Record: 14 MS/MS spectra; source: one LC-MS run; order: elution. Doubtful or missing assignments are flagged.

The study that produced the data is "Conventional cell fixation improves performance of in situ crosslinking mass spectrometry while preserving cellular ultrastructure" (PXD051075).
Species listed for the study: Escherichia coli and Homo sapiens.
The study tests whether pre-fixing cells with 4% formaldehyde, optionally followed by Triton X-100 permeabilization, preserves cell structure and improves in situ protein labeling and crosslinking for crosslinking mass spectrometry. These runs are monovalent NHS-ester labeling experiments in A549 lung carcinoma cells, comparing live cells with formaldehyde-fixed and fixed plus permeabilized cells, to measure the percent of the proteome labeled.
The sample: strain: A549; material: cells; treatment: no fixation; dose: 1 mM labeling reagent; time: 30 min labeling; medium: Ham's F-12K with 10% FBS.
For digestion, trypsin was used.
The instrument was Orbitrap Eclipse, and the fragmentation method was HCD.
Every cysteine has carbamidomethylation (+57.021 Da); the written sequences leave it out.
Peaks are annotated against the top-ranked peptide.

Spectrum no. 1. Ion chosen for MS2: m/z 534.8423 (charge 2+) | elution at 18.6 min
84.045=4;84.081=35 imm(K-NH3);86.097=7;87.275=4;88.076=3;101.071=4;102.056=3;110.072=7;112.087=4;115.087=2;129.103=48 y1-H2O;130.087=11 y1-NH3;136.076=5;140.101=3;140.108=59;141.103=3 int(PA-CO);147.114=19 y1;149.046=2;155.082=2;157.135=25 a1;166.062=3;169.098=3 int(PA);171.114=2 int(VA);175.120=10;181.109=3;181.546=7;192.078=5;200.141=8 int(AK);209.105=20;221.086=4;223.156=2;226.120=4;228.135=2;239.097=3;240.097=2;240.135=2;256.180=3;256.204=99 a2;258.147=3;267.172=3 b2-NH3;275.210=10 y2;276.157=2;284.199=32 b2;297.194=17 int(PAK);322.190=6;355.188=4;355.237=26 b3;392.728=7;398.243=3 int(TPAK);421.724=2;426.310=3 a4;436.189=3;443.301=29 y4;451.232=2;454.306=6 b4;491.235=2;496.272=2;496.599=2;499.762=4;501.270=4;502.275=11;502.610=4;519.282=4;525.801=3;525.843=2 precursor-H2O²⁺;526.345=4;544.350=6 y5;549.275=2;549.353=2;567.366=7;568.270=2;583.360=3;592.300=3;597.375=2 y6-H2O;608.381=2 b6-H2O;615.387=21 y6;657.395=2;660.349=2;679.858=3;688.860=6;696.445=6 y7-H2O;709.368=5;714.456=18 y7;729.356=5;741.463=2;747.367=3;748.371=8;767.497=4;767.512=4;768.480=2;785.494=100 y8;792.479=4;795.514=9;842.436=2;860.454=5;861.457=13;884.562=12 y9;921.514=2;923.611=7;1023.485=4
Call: K[+56.0262]VAVATPAKK
Probability correct: 0.90
Other candidates: none
Formula: C49H89N13O13
Calculated monoisotopic mass: 1067.6703 Da
Explained intensity: 61%

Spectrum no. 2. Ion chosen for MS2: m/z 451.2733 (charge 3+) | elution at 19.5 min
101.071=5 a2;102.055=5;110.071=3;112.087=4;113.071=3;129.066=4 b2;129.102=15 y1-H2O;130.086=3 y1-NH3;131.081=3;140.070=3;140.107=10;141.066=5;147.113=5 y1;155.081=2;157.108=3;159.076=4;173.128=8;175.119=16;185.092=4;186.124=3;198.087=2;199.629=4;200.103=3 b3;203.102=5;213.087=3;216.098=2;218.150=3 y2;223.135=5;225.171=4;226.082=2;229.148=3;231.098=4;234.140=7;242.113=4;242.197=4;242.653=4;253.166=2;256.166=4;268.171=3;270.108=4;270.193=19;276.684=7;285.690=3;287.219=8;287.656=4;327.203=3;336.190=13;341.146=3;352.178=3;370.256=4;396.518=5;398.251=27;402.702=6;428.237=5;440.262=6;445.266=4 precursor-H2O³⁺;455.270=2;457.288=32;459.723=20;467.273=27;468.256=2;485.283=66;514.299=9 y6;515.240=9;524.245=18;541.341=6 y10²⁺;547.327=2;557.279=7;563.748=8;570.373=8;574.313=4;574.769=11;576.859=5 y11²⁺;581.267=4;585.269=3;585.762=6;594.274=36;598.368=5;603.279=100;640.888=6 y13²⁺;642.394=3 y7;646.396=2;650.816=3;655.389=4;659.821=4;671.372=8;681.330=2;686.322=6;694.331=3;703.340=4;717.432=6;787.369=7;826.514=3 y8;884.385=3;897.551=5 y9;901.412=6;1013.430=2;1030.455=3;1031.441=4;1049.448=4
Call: AGAAK[+56.0262]AK[+56.0262]KPAGAAK
Probability correct: 0.35
Other candidates: none

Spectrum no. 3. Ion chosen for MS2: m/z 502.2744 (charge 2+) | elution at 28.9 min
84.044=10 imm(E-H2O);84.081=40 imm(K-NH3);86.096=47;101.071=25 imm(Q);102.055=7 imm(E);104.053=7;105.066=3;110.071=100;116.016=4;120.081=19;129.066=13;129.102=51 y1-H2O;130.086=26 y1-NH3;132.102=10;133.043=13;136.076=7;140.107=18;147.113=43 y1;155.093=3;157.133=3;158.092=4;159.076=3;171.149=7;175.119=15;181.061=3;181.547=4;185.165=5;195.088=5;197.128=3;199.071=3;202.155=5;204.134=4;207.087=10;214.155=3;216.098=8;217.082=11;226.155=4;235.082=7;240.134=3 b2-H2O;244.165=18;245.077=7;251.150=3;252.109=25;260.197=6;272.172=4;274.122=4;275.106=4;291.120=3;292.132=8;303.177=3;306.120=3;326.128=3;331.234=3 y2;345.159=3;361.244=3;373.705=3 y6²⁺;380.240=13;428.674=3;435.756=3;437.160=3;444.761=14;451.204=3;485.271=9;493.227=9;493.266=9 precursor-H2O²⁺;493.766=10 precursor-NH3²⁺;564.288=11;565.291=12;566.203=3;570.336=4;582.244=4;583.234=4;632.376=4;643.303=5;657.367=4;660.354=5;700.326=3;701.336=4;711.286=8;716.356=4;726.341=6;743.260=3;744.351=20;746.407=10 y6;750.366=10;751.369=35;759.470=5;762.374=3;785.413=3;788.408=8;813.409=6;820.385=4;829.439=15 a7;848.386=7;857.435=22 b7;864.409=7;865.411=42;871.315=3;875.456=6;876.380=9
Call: KESEQAK[+56.0262]K
Probability correct: 0.40
Other candidates: DELRETLK (0.15)
More than one peptide fits the precursor and some of the fragments.

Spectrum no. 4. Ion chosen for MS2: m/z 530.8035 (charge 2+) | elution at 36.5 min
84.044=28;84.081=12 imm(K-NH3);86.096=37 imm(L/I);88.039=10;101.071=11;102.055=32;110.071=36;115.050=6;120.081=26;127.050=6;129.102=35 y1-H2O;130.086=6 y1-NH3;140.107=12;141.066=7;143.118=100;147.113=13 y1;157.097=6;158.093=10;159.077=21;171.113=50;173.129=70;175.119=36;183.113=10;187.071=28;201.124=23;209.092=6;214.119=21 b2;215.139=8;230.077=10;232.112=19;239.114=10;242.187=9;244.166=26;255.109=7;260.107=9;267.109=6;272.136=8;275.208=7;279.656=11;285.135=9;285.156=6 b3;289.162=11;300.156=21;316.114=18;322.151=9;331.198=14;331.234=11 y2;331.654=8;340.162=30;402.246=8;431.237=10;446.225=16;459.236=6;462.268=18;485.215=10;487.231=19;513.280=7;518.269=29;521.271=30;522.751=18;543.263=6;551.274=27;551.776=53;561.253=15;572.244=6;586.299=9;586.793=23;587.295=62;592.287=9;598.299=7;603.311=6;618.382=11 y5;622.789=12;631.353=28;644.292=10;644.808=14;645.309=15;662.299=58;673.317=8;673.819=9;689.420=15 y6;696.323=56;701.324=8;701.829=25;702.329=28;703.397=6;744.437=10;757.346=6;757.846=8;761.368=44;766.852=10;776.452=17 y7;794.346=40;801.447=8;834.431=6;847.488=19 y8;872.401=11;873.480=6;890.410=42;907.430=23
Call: VNASASSLK[+56.0262]K
Probability correct: 0.40
Other candidates: none

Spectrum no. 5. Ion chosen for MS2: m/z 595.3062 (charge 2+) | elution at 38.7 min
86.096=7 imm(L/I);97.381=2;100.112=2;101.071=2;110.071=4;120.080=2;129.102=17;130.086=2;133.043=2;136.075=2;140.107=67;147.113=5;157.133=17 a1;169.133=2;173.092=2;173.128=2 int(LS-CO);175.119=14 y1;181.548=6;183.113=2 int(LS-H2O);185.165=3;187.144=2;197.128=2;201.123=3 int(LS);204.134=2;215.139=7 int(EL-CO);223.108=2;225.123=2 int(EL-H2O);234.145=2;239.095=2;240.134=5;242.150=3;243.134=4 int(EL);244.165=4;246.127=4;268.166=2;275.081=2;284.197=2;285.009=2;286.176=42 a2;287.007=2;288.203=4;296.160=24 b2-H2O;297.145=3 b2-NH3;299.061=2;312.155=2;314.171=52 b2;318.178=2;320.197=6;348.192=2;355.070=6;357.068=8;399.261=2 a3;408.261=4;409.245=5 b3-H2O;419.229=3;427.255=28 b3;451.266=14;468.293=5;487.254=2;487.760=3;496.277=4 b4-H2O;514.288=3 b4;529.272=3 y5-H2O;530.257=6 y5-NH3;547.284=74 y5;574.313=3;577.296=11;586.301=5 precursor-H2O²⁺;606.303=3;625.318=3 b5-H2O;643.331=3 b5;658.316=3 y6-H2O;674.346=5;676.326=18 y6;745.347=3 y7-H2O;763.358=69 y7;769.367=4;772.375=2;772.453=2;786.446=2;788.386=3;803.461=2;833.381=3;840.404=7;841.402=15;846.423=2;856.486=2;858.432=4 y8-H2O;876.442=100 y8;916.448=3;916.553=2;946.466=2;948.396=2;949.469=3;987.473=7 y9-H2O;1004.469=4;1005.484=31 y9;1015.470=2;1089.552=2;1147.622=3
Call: K[+56.0262]ELSEPSSTR
Probability correct: 0.90
Other candidates: none
Formula: C49H84N14O20
Calculated monoisotopic mass: 1188.5986 Da
Explained intensity: 64%

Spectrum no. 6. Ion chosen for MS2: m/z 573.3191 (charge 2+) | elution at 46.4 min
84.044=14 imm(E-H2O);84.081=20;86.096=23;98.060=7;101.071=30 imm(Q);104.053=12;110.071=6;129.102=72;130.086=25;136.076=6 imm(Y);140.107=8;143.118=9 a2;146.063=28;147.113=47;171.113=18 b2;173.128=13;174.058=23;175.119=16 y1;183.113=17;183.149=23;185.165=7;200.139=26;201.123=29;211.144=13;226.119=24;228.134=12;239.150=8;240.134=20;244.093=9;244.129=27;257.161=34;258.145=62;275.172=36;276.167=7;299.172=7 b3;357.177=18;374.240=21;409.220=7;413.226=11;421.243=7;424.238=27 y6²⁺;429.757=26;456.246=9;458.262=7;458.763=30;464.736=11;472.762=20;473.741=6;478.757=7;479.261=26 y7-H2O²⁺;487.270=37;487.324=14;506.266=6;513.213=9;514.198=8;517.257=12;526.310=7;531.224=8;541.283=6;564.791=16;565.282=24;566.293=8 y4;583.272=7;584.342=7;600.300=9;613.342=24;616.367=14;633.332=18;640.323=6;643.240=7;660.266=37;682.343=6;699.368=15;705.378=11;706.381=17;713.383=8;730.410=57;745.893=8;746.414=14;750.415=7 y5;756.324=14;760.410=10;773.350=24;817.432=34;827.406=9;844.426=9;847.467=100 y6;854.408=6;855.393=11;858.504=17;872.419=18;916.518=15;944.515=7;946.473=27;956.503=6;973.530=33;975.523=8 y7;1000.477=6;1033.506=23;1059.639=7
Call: VAQPK[+56.0262]EVYR
Probability correct: 0.40
Other candidates: none

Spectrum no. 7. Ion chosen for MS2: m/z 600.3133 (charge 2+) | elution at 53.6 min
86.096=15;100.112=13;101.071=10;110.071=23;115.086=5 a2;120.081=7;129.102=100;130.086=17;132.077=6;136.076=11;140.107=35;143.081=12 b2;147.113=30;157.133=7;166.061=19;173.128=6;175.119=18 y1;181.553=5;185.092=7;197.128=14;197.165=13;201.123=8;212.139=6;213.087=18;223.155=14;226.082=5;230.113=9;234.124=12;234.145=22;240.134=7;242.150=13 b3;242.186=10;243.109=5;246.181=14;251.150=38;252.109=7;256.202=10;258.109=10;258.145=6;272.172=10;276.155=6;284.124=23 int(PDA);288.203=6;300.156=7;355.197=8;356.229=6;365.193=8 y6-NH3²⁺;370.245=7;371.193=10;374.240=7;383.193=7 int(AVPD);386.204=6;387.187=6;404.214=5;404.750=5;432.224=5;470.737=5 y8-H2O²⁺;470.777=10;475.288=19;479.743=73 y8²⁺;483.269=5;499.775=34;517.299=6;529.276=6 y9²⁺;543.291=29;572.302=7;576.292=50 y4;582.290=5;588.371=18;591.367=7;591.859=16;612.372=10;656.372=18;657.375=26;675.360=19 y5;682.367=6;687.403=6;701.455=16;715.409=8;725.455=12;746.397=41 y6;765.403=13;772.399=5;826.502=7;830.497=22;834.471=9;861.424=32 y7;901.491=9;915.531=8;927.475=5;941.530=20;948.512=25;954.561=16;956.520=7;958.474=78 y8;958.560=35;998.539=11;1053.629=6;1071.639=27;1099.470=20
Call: AAVPDAVGK[+56.0262]CR
Probability correct: 0.90
Other candidates: none
Formula: C50H86N16O16S
Calculated monoisotopic mass: 1198.6128 Da
Explained intensity: 26%

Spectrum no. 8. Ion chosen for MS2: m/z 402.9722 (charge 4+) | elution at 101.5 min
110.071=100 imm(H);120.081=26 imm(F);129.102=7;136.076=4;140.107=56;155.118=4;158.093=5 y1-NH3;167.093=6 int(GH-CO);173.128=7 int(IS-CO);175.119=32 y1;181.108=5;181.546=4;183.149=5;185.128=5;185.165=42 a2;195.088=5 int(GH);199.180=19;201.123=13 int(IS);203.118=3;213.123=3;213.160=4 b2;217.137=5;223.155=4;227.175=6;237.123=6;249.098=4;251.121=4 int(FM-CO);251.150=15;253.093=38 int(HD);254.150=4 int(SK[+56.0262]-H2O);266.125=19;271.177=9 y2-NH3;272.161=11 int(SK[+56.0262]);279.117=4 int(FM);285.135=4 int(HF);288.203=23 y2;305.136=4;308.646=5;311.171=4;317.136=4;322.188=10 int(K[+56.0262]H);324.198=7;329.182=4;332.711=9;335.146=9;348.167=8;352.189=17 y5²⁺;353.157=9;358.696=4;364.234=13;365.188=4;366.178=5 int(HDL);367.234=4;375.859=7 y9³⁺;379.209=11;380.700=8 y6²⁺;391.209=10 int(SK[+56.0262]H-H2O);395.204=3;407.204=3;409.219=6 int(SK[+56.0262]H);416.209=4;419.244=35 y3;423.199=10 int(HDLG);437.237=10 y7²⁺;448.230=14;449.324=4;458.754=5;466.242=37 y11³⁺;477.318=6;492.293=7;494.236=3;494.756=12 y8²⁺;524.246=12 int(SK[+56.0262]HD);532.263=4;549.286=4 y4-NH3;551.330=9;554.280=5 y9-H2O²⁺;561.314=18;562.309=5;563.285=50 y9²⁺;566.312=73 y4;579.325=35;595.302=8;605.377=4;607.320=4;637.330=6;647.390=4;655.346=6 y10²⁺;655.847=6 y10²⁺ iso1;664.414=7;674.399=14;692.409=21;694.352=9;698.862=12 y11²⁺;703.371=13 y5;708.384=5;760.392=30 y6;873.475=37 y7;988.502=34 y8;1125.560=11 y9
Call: VISK[+56.0262]HDLGHFMLR
Probability correct: 0.90
Other candidates: none
Formula: C73H117N21O18S
Calculated monoisotopic mass: 1607.8606 Da
Explained intensity: 62%

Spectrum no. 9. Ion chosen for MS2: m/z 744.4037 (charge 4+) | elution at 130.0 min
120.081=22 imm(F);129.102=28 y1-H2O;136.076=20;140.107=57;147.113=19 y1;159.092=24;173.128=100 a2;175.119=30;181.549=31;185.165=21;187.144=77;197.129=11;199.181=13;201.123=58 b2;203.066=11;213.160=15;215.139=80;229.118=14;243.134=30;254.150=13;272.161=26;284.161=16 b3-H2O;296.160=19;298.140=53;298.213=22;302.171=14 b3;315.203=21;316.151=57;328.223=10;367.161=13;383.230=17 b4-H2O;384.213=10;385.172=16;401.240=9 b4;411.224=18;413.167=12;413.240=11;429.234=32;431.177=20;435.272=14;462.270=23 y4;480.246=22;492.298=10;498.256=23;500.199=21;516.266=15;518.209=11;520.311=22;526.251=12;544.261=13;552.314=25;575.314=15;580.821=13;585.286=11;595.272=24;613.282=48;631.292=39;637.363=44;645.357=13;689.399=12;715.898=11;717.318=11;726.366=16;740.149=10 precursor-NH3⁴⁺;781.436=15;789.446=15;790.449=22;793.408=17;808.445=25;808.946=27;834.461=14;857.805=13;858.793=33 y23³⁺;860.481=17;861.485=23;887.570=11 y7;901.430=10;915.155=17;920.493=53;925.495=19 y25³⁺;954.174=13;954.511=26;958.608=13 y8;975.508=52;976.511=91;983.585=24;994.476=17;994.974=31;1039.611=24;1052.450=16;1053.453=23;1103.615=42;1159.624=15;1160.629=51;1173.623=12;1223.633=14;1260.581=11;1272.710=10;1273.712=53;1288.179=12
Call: SITVTQDEGIRPSTTMEGLAKLK[+56.0262]PAFK
Probability correct: 0.20
Other candidates: SITVTQDEGIRPSTTMEGLAK[+56.0262]LKPAFK (0.15)
Positional isomers that this scan does not fully resolve.

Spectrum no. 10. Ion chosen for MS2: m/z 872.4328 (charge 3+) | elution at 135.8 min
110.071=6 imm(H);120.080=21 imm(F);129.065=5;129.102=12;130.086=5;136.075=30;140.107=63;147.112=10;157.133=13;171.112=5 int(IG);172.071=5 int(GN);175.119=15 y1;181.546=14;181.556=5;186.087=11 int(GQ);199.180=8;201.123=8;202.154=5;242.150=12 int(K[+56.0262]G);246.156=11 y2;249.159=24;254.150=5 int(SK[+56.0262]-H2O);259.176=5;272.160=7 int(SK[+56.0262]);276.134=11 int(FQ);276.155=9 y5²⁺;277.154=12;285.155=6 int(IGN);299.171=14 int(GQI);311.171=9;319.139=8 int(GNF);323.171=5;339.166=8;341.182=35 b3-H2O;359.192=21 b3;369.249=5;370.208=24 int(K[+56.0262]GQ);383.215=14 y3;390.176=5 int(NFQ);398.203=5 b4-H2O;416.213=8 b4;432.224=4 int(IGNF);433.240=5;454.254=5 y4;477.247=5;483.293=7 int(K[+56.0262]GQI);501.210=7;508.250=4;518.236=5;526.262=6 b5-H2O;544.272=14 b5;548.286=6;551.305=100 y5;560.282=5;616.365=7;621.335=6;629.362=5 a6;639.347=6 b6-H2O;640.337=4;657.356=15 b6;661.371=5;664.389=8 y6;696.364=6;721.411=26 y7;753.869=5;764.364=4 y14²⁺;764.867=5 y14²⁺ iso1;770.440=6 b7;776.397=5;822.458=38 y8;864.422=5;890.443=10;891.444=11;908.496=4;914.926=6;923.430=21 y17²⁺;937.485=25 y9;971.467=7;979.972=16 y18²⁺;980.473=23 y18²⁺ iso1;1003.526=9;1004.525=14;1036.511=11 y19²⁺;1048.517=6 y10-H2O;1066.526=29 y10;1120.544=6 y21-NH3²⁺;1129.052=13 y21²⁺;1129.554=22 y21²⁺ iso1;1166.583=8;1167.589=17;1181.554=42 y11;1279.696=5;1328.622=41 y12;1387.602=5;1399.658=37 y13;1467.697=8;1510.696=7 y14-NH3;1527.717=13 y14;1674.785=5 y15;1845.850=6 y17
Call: SSK[+56.0262]GQIIGNFQAFDEDTGLPAHAR
Probability correct: 0.90
Other candidates: none
Formula: C114H175N33O38
Calculated monoisotopic mass: 2614.2776 Da
Explained intensity: 66%

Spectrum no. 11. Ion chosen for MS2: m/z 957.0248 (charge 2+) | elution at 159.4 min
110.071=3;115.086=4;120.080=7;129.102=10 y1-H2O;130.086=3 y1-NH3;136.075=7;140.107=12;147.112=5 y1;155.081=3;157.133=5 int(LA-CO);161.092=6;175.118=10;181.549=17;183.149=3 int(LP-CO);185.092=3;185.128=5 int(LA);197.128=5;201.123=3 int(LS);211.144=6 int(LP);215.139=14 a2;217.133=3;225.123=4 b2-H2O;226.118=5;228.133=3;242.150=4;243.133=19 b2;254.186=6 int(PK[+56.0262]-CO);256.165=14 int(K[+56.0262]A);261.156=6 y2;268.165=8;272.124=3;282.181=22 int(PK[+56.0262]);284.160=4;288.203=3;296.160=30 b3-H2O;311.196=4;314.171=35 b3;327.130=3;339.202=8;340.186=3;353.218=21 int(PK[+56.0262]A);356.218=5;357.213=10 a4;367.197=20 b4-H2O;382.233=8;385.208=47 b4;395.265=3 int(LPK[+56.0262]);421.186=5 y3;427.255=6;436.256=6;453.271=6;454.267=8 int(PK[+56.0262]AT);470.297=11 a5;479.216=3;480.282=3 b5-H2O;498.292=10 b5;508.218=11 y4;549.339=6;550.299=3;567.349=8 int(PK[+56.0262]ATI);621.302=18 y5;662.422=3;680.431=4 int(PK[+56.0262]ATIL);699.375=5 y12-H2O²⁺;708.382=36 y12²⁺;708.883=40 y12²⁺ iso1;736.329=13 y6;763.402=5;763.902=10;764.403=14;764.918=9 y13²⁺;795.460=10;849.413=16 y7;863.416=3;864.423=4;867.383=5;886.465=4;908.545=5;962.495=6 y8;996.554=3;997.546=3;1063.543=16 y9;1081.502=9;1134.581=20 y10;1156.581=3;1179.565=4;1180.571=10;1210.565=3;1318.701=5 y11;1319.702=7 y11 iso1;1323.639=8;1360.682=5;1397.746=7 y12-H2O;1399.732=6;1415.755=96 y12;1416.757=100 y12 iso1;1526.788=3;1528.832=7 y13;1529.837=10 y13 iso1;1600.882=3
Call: ELAALPK[+56.0262]ATILDLSCNK
Probability correct: 0.90
Other candidates: none
Formula: C84H145N21O27S
Calculated monoisotopic mass: 1912.0340 Da
Explained intensity: 72%

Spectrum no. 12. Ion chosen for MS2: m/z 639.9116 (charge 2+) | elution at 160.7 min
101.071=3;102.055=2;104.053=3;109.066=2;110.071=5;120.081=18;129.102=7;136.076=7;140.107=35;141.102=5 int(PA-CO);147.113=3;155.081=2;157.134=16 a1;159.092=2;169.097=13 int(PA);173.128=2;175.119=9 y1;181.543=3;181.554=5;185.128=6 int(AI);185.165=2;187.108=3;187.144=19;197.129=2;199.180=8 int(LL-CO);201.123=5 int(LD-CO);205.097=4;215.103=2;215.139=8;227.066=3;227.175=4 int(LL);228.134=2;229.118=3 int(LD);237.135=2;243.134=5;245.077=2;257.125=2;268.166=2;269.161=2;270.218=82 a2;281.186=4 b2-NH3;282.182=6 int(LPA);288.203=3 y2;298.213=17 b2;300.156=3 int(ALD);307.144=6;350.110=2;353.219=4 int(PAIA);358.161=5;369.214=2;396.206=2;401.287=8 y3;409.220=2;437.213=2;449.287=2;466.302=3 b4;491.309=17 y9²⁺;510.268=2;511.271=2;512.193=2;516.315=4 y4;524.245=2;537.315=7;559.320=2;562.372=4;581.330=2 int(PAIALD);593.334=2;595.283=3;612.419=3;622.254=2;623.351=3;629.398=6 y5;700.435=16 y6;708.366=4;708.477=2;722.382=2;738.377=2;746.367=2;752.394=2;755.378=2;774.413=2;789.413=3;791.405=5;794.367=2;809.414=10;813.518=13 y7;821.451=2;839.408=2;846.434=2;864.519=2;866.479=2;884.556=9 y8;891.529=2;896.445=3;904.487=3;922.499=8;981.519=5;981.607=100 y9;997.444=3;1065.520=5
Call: K[+56.0262]LPAIALDLLR
Probability correct: 0.90
Other candidates: none
Formula: C60H107N15O15
Calculated monoisotopic mass: 1277.8071 Da
Explained intensity: 55%

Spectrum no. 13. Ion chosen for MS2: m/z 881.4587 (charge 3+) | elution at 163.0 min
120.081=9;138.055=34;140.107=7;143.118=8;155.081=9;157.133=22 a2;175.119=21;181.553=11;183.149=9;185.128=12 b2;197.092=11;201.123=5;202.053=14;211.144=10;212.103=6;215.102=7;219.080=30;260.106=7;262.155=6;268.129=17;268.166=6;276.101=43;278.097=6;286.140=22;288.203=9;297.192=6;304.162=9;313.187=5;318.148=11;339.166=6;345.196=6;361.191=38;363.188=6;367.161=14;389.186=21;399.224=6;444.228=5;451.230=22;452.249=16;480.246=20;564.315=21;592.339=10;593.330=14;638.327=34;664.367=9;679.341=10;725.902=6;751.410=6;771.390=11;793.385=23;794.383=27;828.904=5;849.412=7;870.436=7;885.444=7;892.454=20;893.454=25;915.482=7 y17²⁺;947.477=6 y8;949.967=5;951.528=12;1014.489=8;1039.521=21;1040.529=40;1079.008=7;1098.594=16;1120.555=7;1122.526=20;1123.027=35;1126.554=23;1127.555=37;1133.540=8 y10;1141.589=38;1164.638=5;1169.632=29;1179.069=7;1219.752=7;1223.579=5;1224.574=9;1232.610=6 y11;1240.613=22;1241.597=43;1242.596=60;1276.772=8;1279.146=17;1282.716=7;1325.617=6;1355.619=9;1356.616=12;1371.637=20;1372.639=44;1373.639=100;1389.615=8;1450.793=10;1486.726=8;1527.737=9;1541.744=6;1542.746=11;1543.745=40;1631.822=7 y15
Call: AIADTGANVVVTGGK[+56.0262]VADMALHYANK
Probability correct: 0.40
Other candidates: none

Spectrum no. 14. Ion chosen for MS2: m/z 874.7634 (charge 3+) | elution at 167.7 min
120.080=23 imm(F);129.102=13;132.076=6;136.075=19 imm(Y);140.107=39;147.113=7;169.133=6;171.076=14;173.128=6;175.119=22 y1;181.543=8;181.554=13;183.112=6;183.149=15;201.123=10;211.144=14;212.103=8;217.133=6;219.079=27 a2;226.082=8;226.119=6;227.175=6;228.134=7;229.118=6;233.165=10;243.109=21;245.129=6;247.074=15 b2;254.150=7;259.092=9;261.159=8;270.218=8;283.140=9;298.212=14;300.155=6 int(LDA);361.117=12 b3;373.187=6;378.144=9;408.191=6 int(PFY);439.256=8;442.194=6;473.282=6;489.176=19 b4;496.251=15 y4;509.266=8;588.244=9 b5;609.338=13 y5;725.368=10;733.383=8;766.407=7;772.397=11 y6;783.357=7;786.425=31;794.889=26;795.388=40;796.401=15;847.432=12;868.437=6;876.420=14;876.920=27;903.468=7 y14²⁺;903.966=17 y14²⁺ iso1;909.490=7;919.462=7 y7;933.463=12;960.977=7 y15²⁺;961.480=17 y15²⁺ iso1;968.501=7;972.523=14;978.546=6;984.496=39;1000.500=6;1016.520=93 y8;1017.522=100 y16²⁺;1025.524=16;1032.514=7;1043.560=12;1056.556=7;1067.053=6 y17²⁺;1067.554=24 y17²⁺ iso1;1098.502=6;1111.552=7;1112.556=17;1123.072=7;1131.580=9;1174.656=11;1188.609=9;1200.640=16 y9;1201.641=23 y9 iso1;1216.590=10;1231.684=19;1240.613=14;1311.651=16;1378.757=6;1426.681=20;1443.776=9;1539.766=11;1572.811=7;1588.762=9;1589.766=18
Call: DMNQVLDAYENKK[+56.0262]PFYLYTGR isolated at M+1
Probability correct: 0.85
Other candidates: none
Formula: C119H177N29O36S
Calculated monoisotopic mass: 2620.2632 Da
Explained intensity: 37%